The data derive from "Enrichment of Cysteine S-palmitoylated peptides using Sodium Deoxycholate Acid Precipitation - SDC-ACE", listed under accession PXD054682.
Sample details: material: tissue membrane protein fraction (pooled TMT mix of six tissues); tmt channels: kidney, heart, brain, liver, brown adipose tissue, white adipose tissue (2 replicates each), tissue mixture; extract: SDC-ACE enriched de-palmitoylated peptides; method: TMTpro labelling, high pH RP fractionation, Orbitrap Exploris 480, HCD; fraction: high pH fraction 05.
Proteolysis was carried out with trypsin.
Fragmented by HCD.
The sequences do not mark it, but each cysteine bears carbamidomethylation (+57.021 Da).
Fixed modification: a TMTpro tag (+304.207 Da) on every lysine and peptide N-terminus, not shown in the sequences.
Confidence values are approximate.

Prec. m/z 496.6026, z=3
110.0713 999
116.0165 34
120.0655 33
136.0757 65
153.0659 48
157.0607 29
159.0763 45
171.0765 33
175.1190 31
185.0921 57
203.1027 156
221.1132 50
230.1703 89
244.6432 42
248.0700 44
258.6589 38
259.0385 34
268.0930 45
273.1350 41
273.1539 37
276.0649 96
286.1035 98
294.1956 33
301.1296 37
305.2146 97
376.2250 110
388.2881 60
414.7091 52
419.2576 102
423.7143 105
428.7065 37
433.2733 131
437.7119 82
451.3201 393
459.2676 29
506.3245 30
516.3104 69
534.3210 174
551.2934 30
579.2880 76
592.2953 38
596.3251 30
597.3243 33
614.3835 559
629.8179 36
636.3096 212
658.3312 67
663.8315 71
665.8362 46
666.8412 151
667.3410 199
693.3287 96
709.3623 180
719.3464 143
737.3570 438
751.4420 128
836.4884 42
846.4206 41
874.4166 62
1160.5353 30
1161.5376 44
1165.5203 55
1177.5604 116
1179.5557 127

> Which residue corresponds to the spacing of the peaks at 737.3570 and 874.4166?
The spacing comes out at 137.0596. That corresponds to histidine (H), residue mass 137.0589.

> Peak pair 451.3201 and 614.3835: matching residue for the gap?
Observed 163.0634, residue mass 163.0633, matched to tyrosine (Y).

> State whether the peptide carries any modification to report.
None.

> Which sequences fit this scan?
NCGTHYK
Assignment confidence: firm, 99%

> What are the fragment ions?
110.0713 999 imm H
116.0165 34 unassigned
120.0655 33 unassigned
136.0757 65 imm Y
153.0659 48 unassigned
157.0607 29 unassigned
159.0763 45 int(GT)
171.0765 33 unassigned
175.1190 31 unassigned
185.0921 57 unassigned
203.1027 156 unassigned
221.1132 50 unassigned
230.1703 89 unassigned
244.6432 42 unassigned
248.0700 44 unassigned
258.6589 38 unassigned
259.0385 34 unassigned
268.0930 45 unassigned
273.1350 41 int(HY-CO)
273.1539 37 unassigned
276.0649 96 unassigned
286.1035 98 unassigned
294.1956 33 unassigned
301.1296 37 int(HY)
305.2146 97 intact tag
376.2250 110 y3++
388.2881 60 unassigned
414.7091 52 unassigned
419.2576 102 b1
423.7143 105 unassigned
428.7065 37 b5-H2O++
433.2733 131 unassigned
437.7119 82 b5++
451.3201 393 y1
459.2676 29 unassigned
506.3245 30 unassigned
516.3104 69 unassigned
534.3210 174 unassigned
551.2934 30 a2
579.2880 76 b2
592.2953 38 unassigned
596.3251 30 unassigned
597.3243 33 unassigned
614.3835 559 y2
629.8179 36 unassigned
636.3096 212 b3
658.3312 67 unassigned
663.8315 71 unassigned
665.8362 46 unassigned
666.8412 151 unassigned
667.3410 199 unassigned
693.3287 96 unassigned
709.3623 180 a4
719.3464 143 b4-H2O
737.3570 438 b4
751.4420 128 y3
836.4884 42 unassigned
846.4206 41 a5
874.4166 62 b5
1160.5353 30 unassigned
1161.5376 44 unassigned
1165.5203 55 unassigned
1177.5604 116 unassigned
1179.5557 127 unassigned

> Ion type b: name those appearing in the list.
b1, b2, b3, b4 and b5.

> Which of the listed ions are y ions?
y1, y2 and y3.